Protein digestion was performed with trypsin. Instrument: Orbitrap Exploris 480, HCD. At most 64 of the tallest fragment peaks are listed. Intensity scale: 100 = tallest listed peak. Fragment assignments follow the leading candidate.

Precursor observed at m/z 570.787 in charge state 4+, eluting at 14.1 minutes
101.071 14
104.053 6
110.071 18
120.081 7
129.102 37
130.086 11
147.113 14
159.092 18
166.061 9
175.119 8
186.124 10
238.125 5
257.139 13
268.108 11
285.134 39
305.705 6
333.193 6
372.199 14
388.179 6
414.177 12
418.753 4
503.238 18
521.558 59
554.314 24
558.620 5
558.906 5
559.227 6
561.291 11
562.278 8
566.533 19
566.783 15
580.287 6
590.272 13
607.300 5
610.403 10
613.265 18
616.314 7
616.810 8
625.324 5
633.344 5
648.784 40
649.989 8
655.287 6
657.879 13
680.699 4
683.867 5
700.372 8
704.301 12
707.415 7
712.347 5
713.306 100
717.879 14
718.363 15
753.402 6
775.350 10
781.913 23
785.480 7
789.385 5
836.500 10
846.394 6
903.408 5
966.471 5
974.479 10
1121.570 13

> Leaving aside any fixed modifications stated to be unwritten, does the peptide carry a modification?
Modifications to report: none.

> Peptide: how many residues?
Residue count: 20.

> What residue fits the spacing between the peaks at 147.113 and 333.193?
Peak-to-peak difference 186.080; matches tryptophan (W), residue mass 186.079.

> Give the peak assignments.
[(147.113, "y1 +K"), (333.193, "y2 +W"), (1121.570, "y9"), (561.291, "y9(2+)"), (625.324, "y10(2+) +Q"), (717.879, "y12(2+) +GK"), (753.402, "y13(2+) +A"), (781.913, "y14(2+) +G"), (372.199, "b3 +RNT"), (503.238, "b4 +M"), (590.272, "b5 +S"), (775.350, "b7 +QG"), (388.179, "b7(2+)"), (846.394, "b8 +A"), (903.408, "b9 +G"), (580.287, "b11(2+) +KQ"), (974.479, "b18(2+)"), (649.989, "b18(3+)"), (129.102, "y1-H2O"), (130.086, "y1-NH3"), (616.314, "y10-H2O(2+)"), (616.810, "y10-NH3(2+)"), (562.278, "a5"), (566.533, "parent-NH3(4+)"), (101.071, "imm. Q"), (104.053, "imm. M"), (159.092, "imm. W"), (566.783, "parent-NH3(4+) M+1")]

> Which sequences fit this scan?
1. RNTMSQGAGKQPSDRYVAWK [99%]

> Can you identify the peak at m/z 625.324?
That peak, m/z 625.324, is y10(2+): the last 10 residues (QPSDRYVAWK), charge 2+.

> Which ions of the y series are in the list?
y1, y2, y9, y10, y12, y13 and y14.

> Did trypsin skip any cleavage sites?
3 in total, after R1, K10 and R15.

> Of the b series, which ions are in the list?
b3, b4, b5, b7, b8, b9, b11 and b18.